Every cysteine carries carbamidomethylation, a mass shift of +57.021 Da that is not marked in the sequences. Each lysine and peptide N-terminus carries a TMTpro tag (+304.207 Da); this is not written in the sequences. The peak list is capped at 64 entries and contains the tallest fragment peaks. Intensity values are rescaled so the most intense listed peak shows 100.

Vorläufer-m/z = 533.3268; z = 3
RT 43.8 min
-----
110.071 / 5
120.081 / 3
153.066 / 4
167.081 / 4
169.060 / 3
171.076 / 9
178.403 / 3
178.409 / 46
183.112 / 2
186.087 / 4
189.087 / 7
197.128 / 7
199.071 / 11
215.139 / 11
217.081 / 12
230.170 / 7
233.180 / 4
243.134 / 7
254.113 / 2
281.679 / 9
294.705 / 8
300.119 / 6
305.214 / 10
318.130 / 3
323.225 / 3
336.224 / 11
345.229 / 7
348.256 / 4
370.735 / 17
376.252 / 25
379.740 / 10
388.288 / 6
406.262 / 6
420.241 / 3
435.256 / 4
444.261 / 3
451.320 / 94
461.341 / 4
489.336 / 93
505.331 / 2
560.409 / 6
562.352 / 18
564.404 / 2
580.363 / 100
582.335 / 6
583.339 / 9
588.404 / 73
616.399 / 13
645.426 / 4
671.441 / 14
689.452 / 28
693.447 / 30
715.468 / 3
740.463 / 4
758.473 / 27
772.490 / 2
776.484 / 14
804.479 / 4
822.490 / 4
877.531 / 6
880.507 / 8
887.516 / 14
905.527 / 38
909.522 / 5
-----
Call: ALVTSELEK
Est. probability: 0.99
Alternatives: none in contention
Elemental formula: C59[13C]14H126N12[15N]4O22 | Calculated monoisotopic mass: 1596.9584 Da | Precursor error: +0.1 ppm | Share of listed intensity explained: 75% | Backbone bonds with an ion: 8 of 8 | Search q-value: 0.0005 | Protein's organism: Homo sapiens | Neutral mass: 1596.959 Da | Specificity: one end was not made by the enzyme | Order not fixed by the main ion series: none
Fragment assignments: 171.076 TS-18 internal, 189.087 TS internal, 199.071 SE-18 internal, 215.139 EL-28 internal, 217.081 SE internal, 243.134 EL internal, 281.679 y2-18^2, 300.119 TSE-18 internal, 305.214 cleaved tag, 318.130 TSE internal, 348.256 a1, 376.252 b1, 451.320 y1, 461.341 a2, 489.336 b2, 560.409 a3, 562.352 y2-18, 580.363 y2, 588.404 b3, 671.441 b4-18, 689.452 b4, 693.447 y3, 758.473 b5-18, 776.484 b5, 804.479 y4-18, 822.490 y4, 877.531 a6, 887.516 b6-18, 905.527 b6, 909.522 y5

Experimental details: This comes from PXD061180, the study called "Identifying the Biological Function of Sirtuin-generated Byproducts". Sample origin: Homo sapiens. The digesting enzyme was trypsin. Acquired on Orbitrap Fusion Lumos with HCD.